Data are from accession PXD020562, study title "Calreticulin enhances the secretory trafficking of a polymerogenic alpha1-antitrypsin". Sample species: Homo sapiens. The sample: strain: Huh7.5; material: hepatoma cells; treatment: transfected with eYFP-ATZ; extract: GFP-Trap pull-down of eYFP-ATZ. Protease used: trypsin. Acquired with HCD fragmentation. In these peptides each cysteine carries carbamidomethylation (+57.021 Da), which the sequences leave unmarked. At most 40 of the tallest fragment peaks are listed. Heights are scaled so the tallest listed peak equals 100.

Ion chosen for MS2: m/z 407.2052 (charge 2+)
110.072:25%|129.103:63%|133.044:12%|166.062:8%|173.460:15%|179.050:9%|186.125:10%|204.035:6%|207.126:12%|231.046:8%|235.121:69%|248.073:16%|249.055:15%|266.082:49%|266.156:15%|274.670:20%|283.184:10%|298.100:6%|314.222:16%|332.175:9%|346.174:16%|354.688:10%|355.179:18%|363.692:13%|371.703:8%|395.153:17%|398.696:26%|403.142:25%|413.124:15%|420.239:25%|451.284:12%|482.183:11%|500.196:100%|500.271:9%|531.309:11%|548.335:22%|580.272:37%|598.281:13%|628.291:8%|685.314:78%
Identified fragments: 110.072 (imm H); 133.044 (imm C(cam)); 186.125 (b2+); 207.126 (internal PH-CO); 235.121 (internal PH); 248.073 (y2-H2O+); 266.082 (y2+); 266.156 (b5-NH3++); 274.670 (b5++); 298.100 (internal HC); 314.222 (b3+); 346.174 (b6-NH3++); 354.688 (b6++); 395.153 (internal PHC); 398.696 (p-NH3++); 403.142 (y3+); 420.239 (internal GKPH); 482.183 (y4-H2O+); 500.196 (y4+); 531.309 (b5-NH3+); 548.335 (b5+); 628.291 (y5+); 685.314 (y6+)
Top candidate: KGKPHCS
Assignment confidence: high
Modified residues: only the fixed ones
Formula: C33H56N12O10S
Calculated monoisotopic mass: 812.3963 Da
Precursor mass error: -0.6 ppm
Share of listed intensity explained: 69%
Bonds covered: 6 of 6
From protein: Large ribosomal subunit protein eL6 (RPL6, Q02878)
Position in protein: 39-45
Taxon: Homo sapiens
Termini: one end was not made by the enzyme
Residues the ladder does not order: none